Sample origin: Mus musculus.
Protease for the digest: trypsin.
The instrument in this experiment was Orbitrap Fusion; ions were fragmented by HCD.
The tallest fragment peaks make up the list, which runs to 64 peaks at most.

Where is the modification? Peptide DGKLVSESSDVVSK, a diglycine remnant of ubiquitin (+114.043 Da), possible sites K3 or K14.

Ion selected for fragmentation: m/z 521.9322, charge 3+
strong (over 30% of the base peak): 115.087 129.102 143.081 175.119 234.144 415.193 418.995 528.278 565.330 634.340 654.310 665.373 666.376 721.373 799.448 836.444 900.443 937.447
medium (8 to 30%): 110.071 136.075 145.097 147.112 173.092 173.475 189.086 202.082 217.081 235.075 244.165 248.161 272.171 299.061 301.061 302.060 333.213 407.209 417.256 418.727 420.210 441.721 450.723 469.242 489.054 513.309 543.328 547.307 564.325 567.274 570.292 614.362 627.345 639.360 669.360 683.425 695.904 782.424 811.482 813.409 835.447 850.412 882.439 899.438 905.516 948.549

Modified at K3: DGK[+114.0429]LVSESSDVVSK. The observation of b4 at 528.278, y7 at 721.373 and y9 at 937.447 is consistent with K3 and inconsistent with K14.

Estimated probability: 0.99
Labelled peaks:
y1-H2O: 129.102
y1: 147.112
y2: 234.144
y3: 333.213
b3: 415.193
b4: 528.278
y5: 547.307
b5: 627.345
y6: 634.340
y7: 721.373
y8: 850.412
y9: 937.447